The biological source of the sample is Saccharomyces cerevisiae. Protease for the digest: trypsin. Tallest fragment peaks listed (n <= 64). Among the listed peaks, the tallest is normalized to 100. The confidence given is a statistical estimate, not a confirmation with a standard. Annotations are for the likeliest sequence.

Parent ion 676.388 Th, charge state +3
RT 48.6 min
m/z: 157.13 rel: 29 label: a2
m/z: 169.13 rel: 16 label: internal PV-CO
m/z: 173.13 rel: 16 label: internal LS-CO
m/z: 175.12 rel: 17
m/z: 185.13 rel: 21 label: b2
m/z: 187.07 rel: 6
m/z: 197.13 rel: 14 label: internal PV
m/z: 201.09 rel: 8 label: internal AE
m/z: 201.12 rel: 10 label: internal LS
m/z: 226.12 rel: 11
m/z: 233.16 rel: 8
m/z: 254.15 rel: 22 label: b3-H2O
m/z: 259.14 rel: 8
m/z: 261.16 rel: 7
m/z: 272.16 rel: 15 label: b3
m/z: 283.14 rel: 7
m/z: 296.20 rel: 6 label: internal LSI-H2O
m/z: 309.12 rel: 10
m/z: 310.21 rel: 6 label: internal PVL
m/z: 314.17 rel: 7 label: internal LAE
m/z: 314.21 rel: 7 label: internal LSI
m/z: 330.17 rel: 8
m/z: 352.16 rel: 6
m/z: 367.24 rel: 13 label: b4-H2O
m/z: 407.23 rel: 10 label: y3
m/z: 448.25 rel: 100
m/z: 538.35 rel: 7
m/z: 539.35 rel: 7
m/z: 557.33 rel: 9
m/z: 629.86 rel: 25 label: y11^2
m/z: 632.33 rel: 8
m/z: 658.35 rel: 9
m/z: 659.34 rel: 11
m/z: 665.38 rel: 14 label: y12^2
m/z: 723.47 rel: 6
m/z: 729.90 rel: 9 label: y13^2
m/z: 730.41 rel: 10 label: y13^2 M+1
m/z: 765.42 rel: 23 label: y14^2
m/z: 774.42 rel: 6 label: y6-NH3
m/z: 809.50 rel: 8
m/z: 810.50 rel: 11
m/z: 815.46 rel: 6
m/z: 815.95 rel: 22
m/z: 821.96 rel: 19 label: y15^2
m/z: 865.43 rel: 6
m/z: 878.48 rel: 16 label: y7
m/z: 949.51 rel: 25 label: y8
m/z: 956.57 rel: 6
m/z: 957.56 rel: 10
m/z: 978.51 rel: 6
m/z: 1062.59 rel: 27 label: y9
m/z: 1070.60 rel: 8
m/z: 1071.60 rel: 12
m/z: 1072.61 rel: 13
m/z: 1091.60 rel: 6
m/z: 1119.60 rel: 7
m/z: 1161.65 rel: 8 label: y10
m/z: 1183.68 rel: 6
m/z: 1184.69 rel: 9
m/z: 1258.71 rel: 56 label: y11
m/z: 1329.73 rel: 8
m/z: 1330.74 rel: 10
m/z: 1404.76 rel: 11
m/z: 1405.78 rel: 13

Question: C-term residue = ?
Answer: Lysine [K].

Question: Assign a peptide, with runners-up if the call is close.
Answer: ALSILAEAPVLASDRLPYK 0.99

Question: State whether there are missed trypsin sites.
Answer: 1 altogether: after R15.

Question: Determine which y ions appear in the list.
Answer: y3, y7, y8, y9, y10, y11, y12, y13, y14 and y15.

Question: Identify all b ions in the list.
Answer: b2 and b3.